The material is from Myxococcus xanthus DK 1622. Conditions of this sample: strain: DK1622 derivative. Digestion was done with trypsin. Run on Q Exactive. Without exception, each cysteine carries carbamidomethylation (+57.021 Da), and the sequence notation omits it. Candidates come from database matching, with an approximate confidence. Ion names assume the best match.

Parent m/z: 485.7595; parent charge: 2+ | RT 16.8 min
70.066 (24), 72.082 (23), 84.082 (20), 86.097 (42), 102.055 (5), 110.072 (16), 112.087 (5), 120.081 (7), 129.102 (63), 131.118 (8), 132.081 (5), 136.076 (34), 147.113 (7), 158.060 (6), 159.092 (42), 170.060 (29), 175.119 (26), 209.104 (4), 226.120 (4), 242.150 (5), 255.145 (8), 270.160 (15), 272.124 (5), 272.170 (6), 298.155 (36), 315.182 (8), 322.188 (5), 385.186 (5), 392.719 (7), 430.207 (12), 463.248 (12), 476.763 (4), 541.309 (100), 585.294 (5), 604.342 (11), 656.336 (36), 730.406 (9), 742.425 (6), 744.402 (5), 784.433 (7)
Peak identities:
175.119	y1
272.170	y2
541.309	y5
656.336	y6
784.433	y7
392.719	y7++
315.182	b2
430.207	b3
255.145	y2-NH3
298.155	b2-NH3
70.066	imm P
84.082	imm K-NH3
112.087	imm R-NH3
159.092	imm W
Best candidate: WKDPTAPR, very high, 99%
Mods: none; Error: +1.3 ppm; Cleavages seen: 5 of 7; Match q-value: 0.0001; Organism: Myxococcus xanthus